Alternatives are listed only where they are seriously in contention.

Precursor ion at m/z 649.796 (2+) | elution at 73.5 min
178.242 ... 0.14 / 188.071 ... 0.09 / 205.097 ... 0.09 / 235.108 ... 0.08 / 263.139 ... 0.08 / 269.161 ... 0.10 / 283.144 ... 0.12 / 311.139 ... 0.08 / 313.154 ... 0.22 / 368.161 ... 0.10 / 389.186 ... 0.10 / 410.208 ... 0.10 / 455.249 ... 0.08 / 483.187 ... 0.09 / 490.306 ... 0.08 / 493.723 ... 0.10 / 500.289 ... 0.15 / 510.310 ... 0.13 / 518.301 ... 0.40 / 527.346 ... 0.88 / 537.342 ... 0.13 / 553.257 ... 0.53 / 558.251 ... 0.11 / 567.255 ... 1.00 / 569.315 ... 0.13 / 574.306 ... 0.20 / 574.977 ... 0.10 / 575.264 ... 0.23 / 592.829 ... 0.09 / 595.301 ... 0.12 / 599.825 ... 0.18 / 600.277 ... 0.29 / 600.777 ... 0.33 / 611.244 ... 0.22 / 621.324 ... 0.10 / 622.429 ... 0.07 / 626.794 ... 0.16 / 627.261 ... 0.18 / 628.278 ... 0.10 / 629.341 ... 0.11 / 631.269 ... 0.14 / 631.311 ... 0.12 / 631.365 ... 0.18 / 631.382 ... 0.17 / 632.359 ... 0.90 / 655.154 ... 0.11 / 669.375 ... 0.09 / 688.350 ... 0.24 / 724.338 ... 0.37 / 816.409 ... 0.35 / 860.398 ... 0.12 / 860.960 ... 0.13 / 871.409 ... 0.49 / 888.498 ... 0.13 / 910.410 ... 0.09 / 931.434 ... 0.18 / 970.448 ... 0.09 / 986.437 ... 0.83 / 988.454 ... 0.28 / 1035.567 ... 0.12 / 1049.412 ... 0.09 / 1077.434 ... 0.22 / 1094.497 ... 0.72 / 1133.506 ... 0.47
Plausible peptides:
1. KEMWLQDYW (prob. 98%)
Share of listed intensity explained: 17%; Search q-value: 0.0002; Observed mass: 1297.577 Da
Peak annotations: b8 = 1094.497; b6 = 816.409; b5 = 688.350; b4 = 575.264; y4 = 611.244; b7 = 931.434; b3 = 389.186; y2 = 368.161; y6 = 910.410; y1 = 205.097; y3 = 483.187
Likely co-fragmented peptide: FYQREFDFF [z=2] - b2 = 311.139; y2 = 313.154; b4 = 595.301; b5 = 724.338; y6 = 860.398; b6 = 871.409; b7 = 986.437; y7 = 988.454; b8 = 1133.506

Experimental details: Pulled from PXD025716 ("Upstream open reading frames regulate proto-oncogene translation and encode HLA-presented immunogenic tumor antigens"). In terms of species, the sample is from Homo sapiens. Conditions of this sample: material: CD34-enriched hematopoietic progenitor cells from mobilized blood; clinical group: benign (no hematological malignancy); extract: HLA class I peptides (W6/32 immunoaffinity); method: nano-LC-MS/MS, Orbitrap Fusion Lumos, CID, positive. No protease step here; the peptides were measured undigested. The fragments were produced by CID.